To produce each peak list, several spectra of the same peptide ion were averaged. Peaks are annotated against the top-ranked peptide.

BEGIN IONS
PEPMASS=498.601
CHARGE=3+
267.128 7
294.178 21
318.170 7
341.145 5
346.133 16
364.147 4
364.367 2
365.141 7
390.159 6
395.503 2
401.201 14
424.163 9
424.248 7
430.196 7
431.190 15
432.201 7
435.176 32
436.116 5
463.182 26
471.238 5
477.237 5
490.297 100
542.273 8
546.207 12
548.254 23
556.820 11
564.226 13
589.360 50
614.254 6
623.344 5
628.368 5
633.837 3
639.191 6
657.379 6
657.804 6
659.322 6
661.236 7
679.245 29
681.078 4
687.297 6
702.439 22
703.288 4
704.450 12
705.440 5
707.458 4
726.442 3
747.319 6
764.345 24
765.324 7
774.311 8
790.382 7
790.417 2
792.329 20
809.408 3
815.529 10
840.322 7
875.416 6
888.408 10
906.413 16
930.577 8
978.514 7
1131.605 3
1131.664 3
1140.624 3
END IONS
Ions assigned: y2 +FK = 294.18; y4 +PV = 490.30; y5 +V = 589.36; y6 +L = 702.44; y7 +L = 815.53; y8 +D = 930.58; b3 +DTF = 364.15; b4 +A = 435.18; b5 +E = 564.23; b6 +D = 679.25; b7 +L = 792.33; y10-H2O++ = 556.82; b3-H2O = 346.13; b5-H2O = 546.21; b6-H2O = 661.24; b7-H2O = 774.31; a7 = 764.35; FAED internal = 463.18; EDLL internal = 471.24
Suggested sequence: DTFAEDLLVPVFK (secure, 99%)
Modifications: none
Formula: C71H108N14O21
Calculated monoisotopic mass: 1492.7813 Da
Order not shown by the fragments: D1-F3, P10-V11, F12-K13

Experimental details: This sample is of Zea mays origin. The method of fragmentation was CID.